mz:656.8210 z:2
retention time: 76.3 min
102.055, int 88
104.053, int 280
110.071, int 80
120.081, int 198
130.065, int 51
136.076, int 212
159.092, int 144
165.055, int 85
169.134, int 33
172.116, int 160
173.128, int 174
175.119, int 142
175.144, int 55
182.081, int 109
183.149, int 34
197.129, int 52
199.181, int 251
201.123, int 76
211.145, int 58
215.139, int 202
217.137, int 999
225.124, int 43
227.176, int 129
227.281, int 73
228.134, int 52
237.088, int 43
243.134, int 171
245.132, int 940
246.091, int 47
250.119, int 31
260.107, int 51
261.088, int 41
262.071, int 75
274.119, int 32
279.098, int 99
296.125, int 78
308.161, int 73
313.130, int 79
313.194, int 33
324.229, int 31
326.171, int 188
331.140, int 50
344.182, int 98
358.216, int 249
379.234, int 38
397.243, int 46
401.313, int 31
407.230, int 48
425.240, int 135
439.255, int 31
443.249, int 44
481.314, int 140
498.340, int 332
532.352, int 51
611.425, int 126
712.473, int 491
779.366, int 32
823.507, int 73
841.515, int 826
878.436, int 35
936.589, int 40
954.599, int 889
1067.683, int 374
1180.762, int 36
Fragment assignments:
a1 102.055
immonium M 104.053
immonium Y 136.076
immonium W 159.092
y1 182.081
a2 215.139
b2-18 225.124
b2 243.134
y2-17 279.098
y2 296.125
b3-18 326.171
b3 344.182
b4-18 425.240
b4 443.249
Hits:
#1 ELTVIGSWMNY (confidence 75%)

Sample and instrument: enzyme=trypsin. Fragmented by HCD.